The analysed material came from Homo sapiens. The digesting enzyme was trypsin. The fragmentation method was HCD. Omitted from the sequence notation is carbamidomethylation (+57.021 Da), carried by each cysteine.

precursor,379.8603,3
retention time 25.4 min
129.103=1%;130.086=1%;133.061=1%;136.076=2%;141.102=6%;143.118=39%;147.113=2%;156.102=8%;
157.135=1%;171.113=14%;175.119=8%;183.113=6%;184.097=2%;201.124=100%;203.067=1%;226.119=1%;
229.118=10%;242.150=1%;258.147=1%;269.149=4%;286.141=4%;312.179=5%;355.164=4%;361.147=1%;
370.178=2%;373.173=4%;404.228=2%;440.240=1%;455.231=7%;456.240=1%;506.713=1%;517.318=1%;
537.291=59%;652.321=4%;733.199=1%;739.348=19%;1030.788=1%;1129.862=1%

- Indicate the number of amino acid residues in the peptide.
  Length: 10 residues.

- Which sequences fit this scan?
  {"DIGISDPQHR": "very high"}

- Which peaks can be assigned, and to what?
  * 143.118 = internal IG-CO
* 171.113 = internal IG
* 175.119 = y1
* 201.124 = a2
* 203.067 = internal SD
* 226.119 = internal PQ
* 229.118 = b2
* 258.147 = a3
* 269.149 = y4++
* 286.141 = b3
* 312.179 = y2
* 370.178 = y6++
* 373.173 = internal GISD
* 440.240 = y3
* 455.231 = y8++
* 537.291 = y4
* 652.321 = y5
* 739.348 = y6

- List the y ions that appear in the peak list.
  y1, y2, y3, y4, y5, y6 and y8.

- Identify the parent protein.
  Ankyrin repeat and SAM domain-containing protein 1A (ANKS1A, Q92625), residues 740 to 749.

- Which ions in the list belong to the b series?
  b2 and b3.

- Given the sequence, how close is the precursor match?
  theoretical_mz=379.8598; error=+1.4 ppm.